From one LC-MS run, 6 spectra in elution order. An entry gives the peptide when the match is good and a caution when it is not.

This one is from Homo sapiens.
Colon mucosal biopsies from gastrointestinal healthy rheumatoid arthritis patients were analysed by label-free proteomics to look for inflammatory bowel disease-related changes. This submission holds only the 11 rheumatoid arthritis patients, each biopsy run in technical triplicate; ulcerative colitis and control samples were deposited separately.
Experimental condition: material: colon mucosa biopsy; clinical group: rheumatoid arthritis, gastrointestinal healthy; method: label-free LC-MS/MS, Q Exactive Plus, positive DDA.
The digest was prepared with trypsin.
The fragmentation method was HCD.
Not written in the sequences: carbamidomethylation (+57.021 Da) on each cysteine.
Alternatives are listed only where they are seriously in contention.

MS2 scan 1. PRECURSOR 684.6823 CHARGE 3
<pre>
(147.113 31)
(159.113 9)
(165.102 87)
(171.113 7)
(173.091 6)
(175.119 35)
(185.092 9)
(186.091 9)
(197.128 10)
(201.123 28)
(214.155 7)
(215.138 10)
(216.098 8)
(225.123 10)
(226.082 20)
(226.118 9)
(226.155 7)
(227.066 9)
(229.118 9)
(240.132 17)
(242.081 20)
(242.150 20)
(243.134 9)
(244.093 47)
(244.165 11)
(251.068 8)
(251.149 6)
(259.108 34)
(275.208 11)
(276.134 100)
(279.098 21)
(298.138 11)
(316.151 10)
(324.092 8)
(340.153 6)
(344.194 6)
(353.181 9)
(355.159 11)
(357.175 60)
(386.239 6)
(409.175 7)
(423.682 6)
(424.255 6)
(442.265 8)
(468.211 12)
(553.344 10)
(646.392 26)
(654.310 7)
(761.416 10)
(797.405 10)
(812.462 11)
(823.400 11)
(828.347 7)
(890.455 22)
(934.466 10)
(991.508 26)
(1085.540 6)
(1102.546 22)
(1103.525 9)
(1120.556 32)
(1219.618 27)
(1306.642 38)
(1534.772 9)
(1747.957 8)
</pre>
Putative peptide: FQIQDISVETEDNKEKK at M+1
Confidence: fairly high
Modified residues: none; Calculated mass: 2050.0219 Da; Share of listed intensity explained: 45%; Cleavages seen: 11 of 16; Neutral mass: 2051.025 Da (M+1 peak)
Matched peaks:
147.113,y1
259.108,b2-NH3
275.208,y2
276.134,b2
298.138,int DIS-H2O
316.151,int DIS
357.175,int IQD
386.239,y3-H2O
646.392,y5
761.416,y6
823.400,y14-NH3^2
890.455,y7
991.508,y8
1102.546,y9-H2O
1103.525,y9-NH3
1120.556,y9
1219.618,y10
1306.642,y11
1534.772,y13

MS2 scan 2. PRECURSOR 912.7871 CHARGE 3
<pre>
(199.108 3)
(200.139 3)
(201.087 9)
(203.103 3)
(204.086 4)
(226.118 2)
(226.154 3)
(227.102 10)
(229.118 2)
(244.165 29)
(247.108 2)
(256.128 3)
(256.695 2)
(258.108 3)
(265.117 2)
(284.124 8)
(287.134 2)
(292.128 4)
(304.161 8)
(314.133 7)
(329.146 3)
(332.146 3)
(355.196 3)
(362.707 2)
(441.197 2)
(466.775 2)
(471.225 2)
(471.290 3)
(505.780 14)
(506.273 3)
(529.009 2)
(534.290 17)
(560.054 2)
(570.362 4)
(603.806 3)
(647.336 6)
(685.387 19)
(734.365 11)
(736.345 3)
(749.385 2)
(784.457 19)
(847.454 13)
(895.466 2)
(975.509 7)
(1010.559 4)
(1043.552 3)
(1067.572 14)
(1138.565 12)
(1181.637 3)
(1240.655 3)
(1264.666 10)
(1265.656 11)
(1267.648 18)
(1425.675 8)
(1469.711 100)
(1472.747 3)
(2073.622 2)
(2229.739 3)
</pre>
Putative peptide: [+43.0058]-MKMPKFSM[+15.9949]PGFKAEGPEVDVNLPK
Confidence: low
Other contenders: [+43.0058]-M[+15.9949]KMPKFSMPGFKAEGPEVDVNLPK [very low]; [+43.0058]-MKM[+15.9949]PKFSMPGFKAEGPEVDVNLPK [very low]
Neutral mass: 2735.339 Da
Matched peaks (best match):
199.108,int PE-CO
200.139,int KA
201.087,int AE
226.154,y2-H2O
227.102,int PE
229.118,int EV
244.165,y2
258.108,int AEG
284.124,int EGP
329.146,int DVN
441.197,int PEVD
471.290,y4
505.780,y9^2
534.290,y10^2
570.362,y5
685.387,y6
784.457,y7
1010.559,y9
1067.572,y10
1267.648,y12
1469.711,b12

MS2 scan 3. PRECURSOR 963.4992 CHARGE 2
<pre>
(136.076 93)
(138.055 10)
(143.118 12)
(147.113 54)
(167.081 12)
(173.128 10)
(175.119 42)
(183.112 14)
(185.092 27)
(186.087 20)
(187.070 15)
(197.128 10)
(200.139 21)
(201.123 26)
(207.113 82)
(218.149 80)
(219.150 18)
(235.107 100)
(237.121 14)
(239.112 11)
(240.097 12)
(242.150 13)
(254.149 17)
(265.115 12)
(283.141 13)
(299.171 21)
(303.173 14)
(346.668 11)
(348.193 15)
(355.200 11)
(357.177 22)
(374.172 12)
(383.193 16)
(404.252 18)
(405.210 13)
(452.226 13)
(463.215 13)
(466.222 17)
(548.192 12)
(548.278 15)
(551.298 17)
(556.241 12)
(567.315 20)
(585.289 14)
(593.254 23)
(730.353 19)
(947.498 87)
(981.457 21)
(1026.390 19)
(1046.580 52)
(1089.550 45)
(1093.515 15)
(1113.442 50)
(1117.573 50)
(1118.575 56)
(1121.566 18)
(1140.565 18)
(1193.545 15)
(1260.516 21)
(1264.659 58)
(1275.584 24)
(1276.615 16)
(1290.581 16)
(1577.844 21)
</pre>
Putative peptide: SFIGQQFAVGSHVYSVAK at M+1
Confidence: fairly high
Modified residues: none; Calculated mass: 1923.9843 Da; Share of listed intensity explained: 46%; Cleavages seen: 10 of 17; Neutral mass: 1924.984 Da (M+1 peak)
Matched peaks:
136.076,imm(Y)
147.113,y1
186.087,int GQ
200.139,y2-H2O
201.123,y2-NH3
207.113,a2
218.149,y2
235.107,b2
299.171,int IGQ
348.193,b3
404.252,y4
405.210,b4
567.315,y5
947.498,y9
1046.580,y10
1264.659,y12

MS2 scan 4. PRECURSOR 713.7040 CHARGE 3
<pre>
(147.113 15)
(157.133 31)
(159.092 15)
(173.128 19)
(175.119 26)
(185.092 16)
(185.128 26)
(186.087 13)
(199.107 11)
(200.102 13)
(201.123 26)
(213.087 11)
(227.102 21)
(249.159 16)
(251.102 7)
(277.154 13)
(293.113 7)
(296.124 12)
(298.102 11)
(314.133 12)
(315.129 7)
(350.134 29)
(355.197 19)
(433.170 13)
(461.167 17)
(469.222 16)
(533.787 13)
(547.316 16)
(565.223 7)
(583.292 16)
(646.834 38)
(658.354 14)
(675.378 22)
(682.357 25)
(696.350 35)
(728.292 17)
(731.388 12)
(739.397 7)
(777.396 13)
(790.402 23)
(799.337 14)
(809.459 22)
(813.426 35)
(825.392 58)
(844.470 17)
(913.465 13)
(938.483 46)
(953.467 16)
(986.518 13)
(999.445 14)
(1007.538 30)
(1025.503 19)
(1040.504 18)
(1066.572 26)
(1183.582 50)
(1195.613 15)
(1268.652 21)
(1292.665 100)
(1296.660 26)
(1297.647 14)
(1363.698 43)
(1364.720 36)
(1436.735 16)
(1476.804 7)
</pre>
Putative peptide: LAQGEYIAPEKIENIYMR at M+1
Confidence: fairly high
Modified residues: none; Calculated mass: 2137.0878 Da; Share of listed intensity explained: 50%; Cleavages seen: 12 of 17; Neutral mass: 2138.090 Da (M+1 peak)
Matched peaks:
157.133,a2
175.119,y1
185.128,b2
186.087,int QG
199.107,int PE-CO
200.102,int AQ
227.102,int PE
249.159,int YI-CO
277.154,int YI
293.113,int EY
315.129,int QGE
350.134,int GEY
355.197,int PEK
469.222,y3
533.787,y8^2
646.834,y10^2
682.357,y11^2
696.350,y5
825.392,y6
913.465,y15^2
938.483,y7
1066.572,y8
1195.613,y9
1292.665,y10
1363.698,y11
1476.804,y12

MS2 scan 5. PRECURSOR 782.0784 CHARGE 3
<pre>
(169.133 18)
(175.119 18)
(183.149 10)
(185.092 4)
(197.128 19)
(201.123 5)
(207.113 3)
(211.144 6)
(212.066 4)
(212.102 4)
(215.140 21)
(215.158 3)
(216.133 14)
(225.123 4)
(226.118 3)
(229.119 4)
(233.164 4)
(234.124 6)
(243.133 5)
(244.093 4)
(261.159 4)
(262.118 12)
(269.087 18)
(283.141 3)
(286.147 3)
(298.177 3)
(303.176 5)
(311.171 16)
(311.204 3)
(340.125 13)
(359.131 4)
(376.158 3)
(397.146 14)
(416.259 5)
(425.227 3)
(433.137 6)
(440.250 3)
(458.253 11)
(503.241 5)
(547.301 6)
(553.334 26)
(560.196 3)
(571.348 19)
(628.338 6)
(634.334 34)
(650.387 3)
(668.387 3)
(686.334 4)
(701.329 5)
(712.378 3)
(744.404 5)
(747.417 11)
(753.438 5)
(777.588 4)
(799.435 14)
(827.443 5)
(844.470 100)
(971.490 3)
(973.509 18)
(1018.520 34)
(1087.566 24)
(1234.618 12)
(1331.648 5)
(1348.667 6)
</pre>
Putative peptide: ELSKIPMPVNFNEPLSMLQR at M+1
Confidence: fairly high
Modified residues: none; Calculated mass: 2342.2127 Da; Share of listed intensity explained: 75%; Cleavages seen: 16 of 19; Neutral mass: 2343.213 Da (M+1 peak)
Matched peaks:
169.133,int PV-CO
175.119,y1
183.149,int IP-CO
197.128,int PV
201.123,int LS
211.144,int IP
215.140,a2
216.133,int SK
225.123,b2-H2O
234.124,int NF-CO
243.133,b2
244.093,int NE
262.118,int NF
286.147,y2-NH3
298.177,int PLS
303.176,y2
311.171,int PVN
376.158,int NFN
416.259,y3
440.250,b4-H2O
458.253,b4
547.301,y4
553.334,b5-H2O
571.348,b5
634.334,y5
650.387,b6-H2O
668.387,b6
686.334,int PMPVNF
701.329,int PVNFNE
747.417,y6
799.435,b7
827.443,y7-NH3
844.470,y7
973.509,y8
1087.566,y9
1234.618,y10
1331.648,y11-NH3
1348.667,y11

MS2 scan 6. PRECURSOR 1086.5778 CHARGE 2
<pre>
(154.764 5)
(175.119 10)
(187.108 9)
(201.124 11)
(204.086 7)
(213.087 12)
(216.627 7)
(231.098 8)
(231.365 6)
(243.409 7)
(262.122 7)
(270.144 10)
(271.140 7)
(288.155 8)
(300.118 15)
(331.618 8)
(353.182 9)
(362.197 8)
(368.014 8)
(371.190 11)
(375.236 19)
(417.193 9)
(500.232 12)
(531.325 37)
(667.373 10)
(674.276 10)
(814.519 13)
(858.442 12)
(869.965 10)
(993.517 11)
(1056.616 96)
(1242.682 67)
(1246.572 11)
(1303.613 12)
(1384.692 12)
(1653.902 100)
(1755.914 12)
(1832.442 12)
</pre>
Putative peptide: ETSVTPSNLWGGQGLLGVSIR at M+1
Confidence: fairly high
Modified residues: none; Calculated mass: 2170.1382 Da; Share of listed intensity explained: 69%; Cleavages seen: 9 of 20; Neutral mass: 2171.141 Da (M+1 peak)
Matched peaks:
175.119,y1
187.108,int SV
201.124,int VT
213.087,b2-H2O
231.098,b2
270.144,int TSV-H2O
288.155,int TSV
300.118,b3-H2O
375.236,y3
417.193,b4
500.232,b5-H2O
531.325,y5
814.519,y8
1056.616,y11
1242.682,y12
1653.902,y16